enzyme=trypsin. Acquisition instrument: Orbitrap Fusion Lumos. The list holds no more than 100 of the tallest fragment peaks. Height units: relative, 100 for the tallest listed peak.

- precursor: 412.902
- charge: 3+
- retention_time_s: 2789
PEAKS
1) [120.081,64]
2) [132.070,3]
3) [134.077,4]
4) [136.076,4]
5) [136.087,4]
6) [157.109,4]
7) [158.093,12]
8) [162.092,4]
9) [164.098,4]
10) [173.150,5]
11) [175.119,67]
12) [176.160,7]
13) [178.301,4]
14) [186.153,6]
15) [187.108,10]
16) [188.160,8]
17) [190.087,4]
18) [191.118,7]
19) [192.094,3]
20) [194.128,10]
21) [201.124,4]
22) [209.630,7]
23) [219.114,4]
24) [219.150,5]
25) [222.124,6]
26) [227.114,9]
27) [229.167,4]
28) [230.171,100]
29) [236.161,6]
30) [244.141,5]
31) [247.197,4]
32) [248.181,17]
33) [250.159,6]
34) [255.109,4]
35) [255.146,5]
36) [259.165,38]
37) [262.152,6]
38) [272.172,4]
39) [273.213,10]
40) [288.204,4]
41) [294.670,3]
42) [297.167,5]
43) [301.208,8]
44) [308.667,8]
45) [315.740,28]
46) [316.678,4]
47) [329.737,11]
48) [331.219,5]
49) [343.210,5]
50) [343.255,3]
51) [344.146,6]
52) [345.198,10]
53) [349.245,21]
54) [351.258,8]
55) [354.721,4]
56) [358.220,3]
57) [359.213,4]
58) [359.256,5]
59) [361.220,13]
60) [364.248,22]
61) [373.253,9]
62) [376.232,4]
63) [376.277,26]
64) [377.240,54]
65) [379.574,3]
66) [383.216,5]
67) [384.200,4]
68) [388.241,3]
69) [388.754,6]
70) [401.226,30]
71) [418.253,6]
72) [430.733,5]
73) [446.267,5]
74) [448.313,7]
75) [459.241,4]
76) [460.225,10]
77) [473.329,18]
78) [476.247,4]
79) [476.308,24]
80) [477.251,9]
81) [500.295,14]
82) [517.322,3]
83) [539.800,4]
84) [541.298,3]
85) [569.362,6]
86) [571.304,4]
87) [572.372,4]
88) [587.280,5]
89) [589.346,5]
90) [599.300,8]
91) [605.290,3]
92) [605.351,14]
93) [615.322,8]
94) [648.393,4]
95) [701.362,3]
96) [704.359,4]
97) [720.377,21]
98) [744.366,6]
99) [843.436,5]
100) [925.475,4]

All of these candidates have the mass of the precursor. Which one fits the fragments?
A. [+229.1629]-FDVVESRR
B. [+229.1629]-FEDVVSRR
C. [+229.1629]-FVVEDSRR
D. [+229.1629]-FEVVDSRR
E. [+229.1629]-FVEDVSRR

The answer is [+229.1629]-FVEDVSRR, option E. How many b and y ions match? 6 for A, 9 for B, 7 for C, 8 for D and 12 for E.

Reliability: confident
Fragment annotation: 120.081: Imm-F; 157.109: y1-H2O; 158.093: y1-NH3; 175.119: y1; 187.108: internal VS; 209.630: y3 2+; 230.171: intact tag; 244.141: internal SR; 250.159: y4-H2O 2+; 259.165: y4 2+; 316.678: y5 2+; 331.219: y2; 343.210: internal VSR; 344.146: internal VED; 349.245: a1; 377.240: b1; 401.226: y3-NH3; 418.253: y3; 430.733: y7 2+; 448.313: a2; 476.308: b2; 500.295: y4-NH3; 517.322: y4; 605.351: b3; 615.322: y5-NH3; 720.377: b4; 744.366: y6-NH3; 843.436: y7-NH3